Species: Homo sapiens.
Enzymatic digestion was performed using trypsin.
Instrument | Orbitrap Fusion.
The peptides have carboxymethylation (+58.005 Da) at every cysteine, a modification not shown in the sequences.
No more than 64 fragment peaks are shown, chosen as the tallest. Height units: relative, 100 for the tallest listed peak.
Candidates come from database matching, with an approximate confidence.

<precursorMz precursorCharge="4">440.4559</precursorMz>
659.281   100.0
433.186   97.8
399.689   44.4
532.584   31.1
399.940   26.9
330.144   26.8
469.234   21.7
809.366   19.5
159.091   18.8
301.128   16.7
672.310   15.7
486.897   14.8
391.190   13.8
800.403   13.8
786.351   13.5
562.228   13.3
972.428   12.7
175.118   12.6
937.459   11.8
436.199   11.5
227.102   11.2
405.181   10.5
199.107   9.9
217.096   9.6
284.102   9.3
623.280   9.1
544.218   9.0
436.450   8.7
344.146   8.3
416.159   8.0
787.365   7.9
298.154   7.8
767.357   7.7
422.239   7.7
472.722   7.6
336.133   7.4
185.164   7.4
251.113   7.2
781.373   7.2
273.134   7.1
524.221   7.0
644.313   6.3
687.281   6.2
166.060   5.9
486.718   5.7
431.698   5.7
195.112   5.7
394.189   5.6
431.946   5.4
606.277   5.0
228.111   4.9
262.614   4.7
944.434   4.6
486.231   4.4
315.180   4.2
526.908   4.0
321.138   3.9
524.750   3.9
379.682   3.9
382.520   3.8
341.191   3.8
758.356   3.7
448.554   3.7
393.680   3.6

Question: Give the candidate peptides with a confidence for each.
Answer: {"YHDRDVWKPEPCR": "99%"}

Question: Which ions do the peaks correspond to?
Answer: imm. W at 159.091, y1 at 175.118, int PE-CO at 199.107, y3(2+) at 217.096, int PE at 227.102, a2 at 273.134, b2 at 301.128, int WK at 315.180, y5-H2O(2+) at 321.138, y5(2+) at 330.144, y2 at 336.133, b5(2+) at 344.146, b6(2+) at 393.680, y6(2+) at 394.189, y12(4+) at 399.689, y12(4+) 13C at 399.940, b3 at 416.159, y3 at 433.186, precursor-NH3(4+) at 436.199, precursor-NH3(4+) 13C at 436.450, y10(3+) at 448.554, int DRDV at 486.231, b7(2+) at 486.718, y11(3+) at 486.897, int HDRD at 524.221, y12(3+) at 532.584, y4-H2O at 544.218, y4 at 562.228, y5 at 659.281, b5 at 687.281, a6 at 758.356, b6 at 786.351, a7 at 944.434, b7 at 972.428